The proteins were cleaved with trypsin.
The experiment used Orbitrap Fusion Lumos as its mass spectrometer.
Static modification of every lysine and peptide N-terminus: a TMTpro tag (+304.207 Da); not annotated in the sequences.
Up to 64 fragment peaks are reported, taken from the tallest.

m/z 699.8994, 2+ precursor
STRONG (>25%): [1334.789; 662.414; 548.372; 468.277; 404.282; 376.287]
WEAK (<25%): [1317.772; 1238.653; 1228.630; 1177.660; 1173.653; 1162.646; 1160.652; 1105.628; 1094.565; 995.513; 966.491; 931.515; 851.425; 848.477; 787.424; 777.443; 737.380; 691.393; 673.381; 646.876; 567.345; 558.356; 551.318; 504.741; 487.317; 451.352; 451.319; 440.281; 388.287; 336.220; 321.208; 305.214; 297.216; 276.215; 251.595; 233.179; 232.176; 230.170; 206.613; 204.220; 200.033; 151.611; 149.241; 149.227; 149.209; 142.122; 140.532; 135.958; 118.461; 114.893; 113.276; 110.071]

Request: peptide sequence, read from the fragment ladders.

Precursor m/z 699.8994, charge 2+, neutral mass 1397.784 Da.

The y series goes from the C-terminus, and its starting value is water plus a proton (19.018):
y1 451.319: +432.301 = K(+304.21)
y2 548.372: +97.053 = P
y3 662.414: +114.042 = N
y4 777.443: +115.029 = D
y5 848.477: +71.034 = A
y6 995.513: +147.036 = M(+15.99)
End of the y ladder to MH+: 403.28 = V with the terminal +304.21

Series: b; read from: N-terminus; start: a proton (1.007):
b1 404.282: +403.275 = V with the terminal +304.21
b2 551.318: +147.036 = M(+15.99)
b 737.380: +186.062 = a mass that would fit W, or A + D, or E + G
b 851.425: +114.045 = N
How far from the last b ion to MH+ minus water? 529.36 = a mass that would fit K(+304.21) + P

The peptide in the match is VM(+15.99)ADNPK, at 1397.783 Da by calculation.

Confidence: very strong
Interpreted peaks: [(305.21, "tag ion"), (376.29, "a1"), (404.28, "b1"), (451.32, "y1"), (487.32, "b2-CH4SO"), (548.37, "y2"), (551.32, "b2"), (558.36, "b3-CH4SO"), (662.41, "y3"), (673.38, "b4-CH4SO"), (737.38, "b4"), (777.44, "y4"), (787.42, "b5-CH4SO"), (848.48, "y5"), (851.43, "b5"), (931.52, "y6-CH4SO"), (995.51, "y6")]